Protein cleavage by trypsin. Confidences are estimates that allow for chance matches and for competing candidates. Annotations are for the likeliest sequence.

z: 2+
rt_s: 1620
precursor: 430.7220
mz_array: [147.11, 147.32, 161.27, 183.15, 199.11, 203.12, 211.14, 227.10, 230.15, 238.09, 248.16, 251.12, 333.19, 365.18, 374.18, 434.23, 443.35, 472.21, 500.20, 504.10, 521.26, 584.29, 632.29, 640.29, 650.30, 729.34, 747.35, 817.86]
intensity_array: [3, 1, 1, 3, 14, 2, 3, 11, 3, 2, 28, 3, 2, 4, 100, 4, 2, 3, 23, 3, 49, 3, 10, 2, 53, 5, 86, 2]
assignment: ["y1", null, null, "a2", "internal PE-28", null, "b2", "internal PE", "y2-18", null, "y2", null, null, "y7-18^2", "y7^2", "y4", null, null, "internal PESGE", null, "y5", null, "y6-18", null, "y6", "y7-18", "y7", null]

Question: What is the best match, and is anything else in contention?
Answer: IPESGETK 0.99

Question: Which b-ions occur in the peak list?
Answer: b2.

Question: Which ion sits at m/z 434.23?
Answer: Ion: y4. m/z: 434.23. Corresponds to the last 4 residues (GETK), charge 1+.

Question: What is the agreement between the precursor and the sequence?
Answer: The calculated m/z equals 430.7216; accordingly, the error equals +0.9 ppm.